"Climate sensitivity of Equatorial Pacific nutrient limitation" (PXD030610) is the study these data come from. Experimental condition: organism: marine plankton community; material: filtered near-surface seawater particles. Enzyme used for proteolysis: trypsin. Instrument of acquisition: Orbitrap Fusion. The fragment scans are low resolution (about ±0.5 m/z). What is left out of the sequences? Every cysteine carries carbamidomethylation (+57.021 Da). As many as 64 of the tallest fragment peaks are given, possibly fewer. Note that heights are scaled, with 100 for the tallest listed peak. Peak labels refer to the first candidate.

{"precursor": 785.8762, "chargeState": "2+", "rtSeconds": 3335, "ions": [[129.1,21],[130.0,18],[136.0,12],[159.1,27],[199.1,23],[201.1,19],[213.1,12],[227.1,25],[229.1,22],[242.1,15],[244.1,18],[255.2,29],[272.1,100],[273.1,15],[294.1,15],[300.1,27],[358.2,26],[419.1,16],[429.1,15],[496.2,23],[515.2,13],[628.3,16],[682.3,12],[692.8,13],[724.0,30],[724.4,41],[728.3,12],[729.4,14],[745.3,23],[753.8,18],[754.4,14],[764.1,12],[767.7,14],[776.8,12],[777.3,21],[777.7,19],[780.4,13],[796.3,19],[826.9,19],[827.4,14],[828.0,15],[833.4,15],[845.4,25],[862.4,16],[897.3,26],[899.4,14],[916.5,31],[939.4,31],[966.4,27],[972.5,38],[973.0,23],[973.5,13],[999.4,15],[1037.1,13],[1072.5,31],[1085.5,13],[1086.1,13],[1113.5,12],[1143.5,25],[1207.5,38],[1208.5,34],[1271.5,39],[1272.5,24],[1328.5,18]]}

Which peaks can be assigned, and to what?
294.1 y2+, 496.2 y4+, 682.3 y5+, 796.3 y6+, 897.3 y7+, 1271.5 y11+, 692.8 y12++, 300.1 b2+, 129.1 y1-H2O+, 272.1 a2+, 776.8 precursor-H2O++, 1272.5 y11+ isotope

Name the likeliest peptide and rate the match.
#1 WLGGM(ox)LTNWTTM(ox)K, probability 0.99

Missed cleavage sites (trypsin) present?
None.

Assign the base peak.
The ion a2+ gives the peak at m/z 272.1; it corresponds to the first 2 residues (WL), charge 1+, minus CO.

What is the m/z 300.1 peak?
m/z 300.1 = b2+; the first 2 residues (WL), charge 1+.

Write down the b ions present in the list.
b2.